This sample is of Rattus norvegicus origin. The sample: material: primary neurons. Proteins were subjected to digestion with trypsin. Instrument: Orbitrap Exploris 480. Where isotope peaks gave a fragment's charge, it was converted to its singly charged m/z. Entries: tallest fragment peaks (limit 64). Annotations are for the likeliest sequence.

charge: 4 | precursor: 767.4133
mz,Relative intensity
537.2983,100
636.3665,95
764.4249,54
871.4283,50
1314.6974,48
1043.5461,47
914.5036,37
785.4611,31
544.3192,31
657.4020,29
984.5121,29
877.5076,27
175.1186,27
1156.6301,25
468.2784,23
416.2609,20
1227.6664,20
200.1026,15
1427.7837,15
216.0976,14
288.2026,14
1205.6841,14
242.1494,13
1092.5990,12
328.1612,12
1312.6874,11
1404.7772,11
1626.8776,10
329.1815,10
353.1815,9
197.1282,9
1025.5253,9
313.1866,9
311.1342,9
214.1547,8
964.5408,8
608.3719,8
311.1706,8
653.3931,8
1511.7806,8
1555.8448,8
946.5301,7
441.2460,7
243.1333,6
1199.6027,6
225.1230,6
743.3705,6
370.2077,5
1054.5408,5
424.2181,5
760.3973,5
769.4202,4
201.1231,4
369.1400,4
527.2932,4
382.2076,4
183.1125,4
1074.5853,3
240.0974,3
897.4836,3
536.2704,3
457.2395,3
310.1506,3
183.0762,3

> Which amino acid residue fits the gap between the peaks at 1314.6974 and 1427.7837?
The gap amounts to 113.0863; the matching residue is leucine or isoleucine (L/I) at residue mass 113.0841.

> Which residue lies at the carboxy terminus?
R, arginine.

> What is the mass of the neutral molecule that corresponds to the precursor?
A neutral mass of 3065.624 Da follows from (m/z − 1.00728) × 4.

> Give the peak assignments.
175.1186 (y1 +R) | 288.2026 (y2 +I) | 416.2609 (y3 +Q) | 544.3192 (y4 +Q) | 657.4020 (y5 +L) | 785.4611 (y6 +Q) | 914.5036 (y7 +E) | 1043.5461 (y8 +E) | 1156.6301 (y9 +L) | 1227.6664 (y10 +A) | 1314.6974 (y11 +S) | 1427.7837 (y12 +I) | 1555.8448 (y13 +Q) | 468.2784 (b1 +[TMTpro]-Y) | 1511.7806 (b10) | 527.2932 (y4-NH3) | 897.4836 (y7-NH3) | 769.4202 (y13-H2O 2+) | 311.1706 (int. QLS-H2O) | 329.1815 (int. QLS) | 370.2077 (int. QIQ) | 457.2395 (int. QLSQ)

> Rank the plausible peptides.
1. [TMTpro]-YC[Carbamidomethyl]VQLSQIQSQISALEEQLQQIR (secure, 99%)

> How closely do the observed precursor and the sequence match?
The calculated value is m/z 767.4108, and the resulting error is +3.3 ppm.

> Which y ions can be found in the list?
y1, y2, y3, y4, y5, y6, y7, y8, y9, y10, y11, y12 and y13.